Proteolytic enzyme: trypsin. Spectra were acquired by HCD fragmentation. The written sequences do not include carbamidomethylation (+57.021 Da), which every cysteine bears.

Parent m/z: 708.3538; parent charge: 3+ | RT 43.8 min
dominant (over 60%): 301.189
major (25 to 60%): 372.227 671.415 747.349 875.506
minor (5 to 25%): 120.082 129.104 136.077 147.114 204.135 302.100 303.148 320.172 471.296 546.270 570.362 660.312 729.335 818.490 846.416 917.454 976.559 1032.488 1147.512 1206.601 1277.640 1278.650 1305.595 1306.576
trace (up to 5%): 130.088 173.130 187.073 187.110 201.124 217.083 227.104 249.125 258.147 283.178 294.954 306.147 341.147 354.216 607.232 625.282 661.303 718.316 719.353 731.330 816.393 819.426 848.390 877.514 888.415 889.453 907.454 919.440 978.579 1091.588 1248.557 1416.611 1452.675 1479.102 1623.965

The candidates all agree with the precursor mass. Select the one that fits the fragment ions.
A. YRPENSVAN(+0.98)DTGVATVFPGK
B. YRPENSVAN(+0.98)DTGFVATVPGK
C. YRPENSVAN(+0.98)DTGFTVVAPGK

The answer is C. A count of matched b and y ions gives 19 for A, 20 for B and 23 for C.

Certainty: high, 99%
Interpreted peaks:
147.11	y1
204.14	y2
301.19	y3
372.23	y4
471.30	y5
570.36	y6
671.42	y7
818.49	y8
875.51	y9
976.56	y10
1091.59	y11
1206.60	y12
1277.64	y13
320.17	b2
546.27	b4
660.31	b5
747.35	b6
846.42	b7
917.45	b8
1032.49	b9
1147.51	b10
1248.56	b11
1305.60	b12
1452.68	b13
129.10	y1-H2O
130.09	y1-NH3
187.11	y2-NH3
283.18	y3-H2O
354.22	y4-H2O
303.15	b2-NH3
729.34	b6-H2O
718.32	b13-NH3++
719.35	a6
889.45	a8
173.13	int. TV-CO
187.07	int. AN(+0.98)
201.12	int. TV
217.08	int. DT
227.10	int. PE
249.13	int. FT
258.15	int. SVA
302.10	int. AN(+0.98)D
306.15	int. TGF
341.15	int. PEN
120.08	imm F
136.08	imm Y
1278.65	y13 13C